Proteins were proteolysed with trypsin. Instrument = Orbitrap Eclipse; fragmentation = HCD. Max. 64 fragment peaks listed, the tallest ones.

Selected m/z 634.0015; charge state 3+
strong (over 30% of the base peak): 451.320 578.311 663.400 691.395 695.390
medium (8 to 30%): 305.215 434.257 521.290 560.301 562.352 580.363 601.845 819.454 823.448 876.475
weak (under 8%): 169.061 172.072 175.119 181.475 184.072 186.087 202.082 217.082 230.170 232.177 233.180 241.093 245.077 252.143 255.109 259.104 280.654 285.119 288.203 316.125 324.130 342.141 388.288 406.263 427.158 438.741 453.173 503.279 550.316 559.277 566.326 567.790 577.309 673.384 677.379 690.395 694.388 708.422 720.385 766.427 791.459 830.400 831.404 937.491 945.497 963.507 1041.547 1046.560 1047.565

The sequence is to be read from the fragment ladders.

For the precursor at m/z 634.0015 in charge state 3+, the neutral mass is 1898.983 Da.

y ladder as read from the C-terminus, with water plus a proton (19.018) as the base:
y1 451.320: +432.302 = K(+304.21)
y2 580.363: +129.043 = E
y3 695.390: +115.027 = D
y4 766.427: +71.037 = A
y5 823.448: +57.021 = G
y6 937.491: +114.043 = N
The whole peptide (MH+) lies 962.50 above the last y ion, matching an unread stretch

The b ladder begins at 1.007 (a proton) and is read from the N-terminus:
b1 434.257: +433.250 = E with the terminal +304.21
b2 521.290: +87.033 = S
b3 578.311: +57.021 = G
b4 691.395: +113.084 = L/I
b5 819.454: +128.059 = Q
b6 876.475: +57.021 = G
b7 963.507: +87.032 = S

The peptide in the match is [+304.2071]-ESGIQGSNGADEK[+304.2071], at 1898.983 Da by calculation. Telling L from I takes more than these masses.

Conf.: 99%
Explained peaks:
578.311	b3
691.395	b4
451.320	y1
663.400	a4
695.390	y3
580.363	y2
819.454	b5
434.257	b1
521.290	b2
823.448	y5
305.215	intact tag
562.352	y2-H2O
560.301	b3-H2O
876.475	b6
766.427	y4
550.316	a3
259.104	internal-GSN
172.072	internal-NG
186.087	internal-QG
791.459	a5
677.379	y3-H2O
406.263	a1
316.125	internal-GSNG
963.507	b7
202.082	internal-SN
937.491	y6
945.497	b7-H2O
503.279	b2-H2O
673.384	b4-H2O
245.077	internal-DE
241.093	internal-GSN-H2O
184.072	internal-SN-H2O
217.082	internal-DE-CO